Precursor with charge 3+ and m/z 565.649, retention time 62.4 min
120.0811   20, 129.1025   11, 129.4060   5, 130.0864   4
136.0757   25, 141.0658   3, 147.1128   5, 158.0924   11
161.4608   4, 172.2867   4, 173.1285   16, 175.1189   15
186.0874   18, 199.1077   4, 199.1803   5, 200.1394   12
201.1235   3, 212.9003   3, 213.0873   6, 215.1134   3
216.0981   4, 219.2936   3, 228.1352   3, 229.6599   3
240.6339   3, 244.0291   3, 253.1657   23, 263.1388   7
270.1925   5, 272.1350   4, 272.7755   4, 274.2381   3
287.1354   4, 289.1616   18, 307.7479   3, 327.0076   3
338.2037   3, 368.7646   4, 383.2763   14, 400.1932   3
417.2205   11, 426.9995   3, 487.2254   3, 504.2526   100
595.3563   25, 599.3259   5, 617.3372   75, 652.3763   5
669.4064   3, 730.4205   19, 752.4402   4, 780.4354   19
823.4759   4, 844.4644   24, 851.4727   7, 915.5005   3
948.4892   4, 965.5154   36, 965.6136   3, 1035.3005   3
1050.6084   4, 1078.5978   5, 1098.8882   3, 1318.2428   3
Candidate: LRLPDGQANLLSQGGR
Assignment confidence: very high, 99%
Also possible: n/a
Formula: C71H123N25O23
Share of listed intensity explained: 77%
Cleavages seen: 12 of 15
Order not fixed by the main ion series: L1-R2, P4-D5
Peak identities: 175.1189 (y1) | 289.1616 (y3) | 417.2205 (y4) | 504.2526 (y5) | 617.3372 (y6) | 730.4205 (y7) | 844.4644 (y8) | 915.5005 (y9) | 270.1925 (b2) | 383.2763 (b3) | 595.3563 (b5) | 652.3763 (b6) | 780.4354 (b7) | 851.4727 (b8) | 965.5154 (b9) | 1078.5978 (b10) | 158.0924 (y1-17) | 215.1134 (y2-17) | 272.1350 (y3-17) | 400.1932 (y4-17) | 487.2254 (y5-17) | 599.3259 (y6-18) | 253.1657 (b2-17) | 948.4892 (b9-17) | 752.4402 (a7) | 823.4759 (a8) | 1050.6084 (a10) | 173.1285 (int(LS-28)) | 186.0874 (int(GQ)) | 200.1394 (int(NL-28)) | 201.1235 (int(LS)) | 213.0873 (int(PD)) | 216.0981 (int(SQ)) | 228.1352 (int(NL))

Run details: enzyme=trypsin. Spectra from Q Exactive.